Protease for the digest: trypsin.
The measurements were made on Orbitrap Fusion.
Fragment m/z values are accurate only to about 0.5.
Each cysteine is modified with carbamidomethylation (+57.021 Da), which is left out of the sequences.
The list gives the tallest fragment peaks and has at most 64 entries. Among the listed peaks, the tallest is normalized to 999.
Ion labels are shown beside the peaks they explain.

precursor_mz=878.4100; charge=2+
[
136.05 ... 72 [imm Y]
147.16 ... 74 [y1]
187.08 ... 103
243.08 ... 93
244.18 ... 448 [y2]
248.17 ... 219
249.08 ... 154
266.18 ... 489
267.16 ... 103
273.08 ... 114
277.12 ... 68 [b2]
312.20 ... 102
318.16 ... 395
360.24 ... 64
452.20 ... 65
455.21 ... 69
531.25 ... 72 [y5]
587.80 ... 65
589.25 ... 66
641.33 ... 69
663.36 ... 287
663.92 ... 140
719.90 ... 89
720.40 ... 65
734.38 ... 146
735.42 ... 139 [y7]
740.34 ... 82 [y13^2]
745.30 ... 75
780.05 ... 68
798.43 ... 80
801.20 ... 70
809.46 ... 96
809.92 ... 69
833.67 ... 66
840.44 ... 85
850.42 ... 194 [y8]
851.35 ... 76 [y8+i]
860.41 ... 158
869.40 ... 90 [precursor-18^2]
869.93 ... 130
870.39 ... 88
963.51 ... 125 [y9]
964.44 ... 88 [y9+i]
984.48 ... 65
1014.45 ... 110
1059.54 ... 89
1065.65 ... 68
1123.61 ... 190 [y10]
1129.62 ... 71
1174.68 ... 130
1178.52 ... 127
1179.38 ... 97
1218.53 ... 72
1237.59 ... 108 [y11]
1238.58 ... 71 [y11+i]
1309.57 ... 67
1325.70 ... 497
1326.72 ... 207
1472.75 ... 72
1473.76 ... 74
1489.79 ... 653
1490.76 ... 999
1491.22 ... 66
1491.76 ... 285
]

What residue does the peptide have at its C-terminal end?
It is lysine (K).

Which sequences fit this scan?
1. IYNQNCIDGM(ox)SSIPK: very high

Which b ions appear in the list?
b2.

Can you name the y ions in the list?
y1, y2, y5, y7, y8, y9, y10, y11 and y13.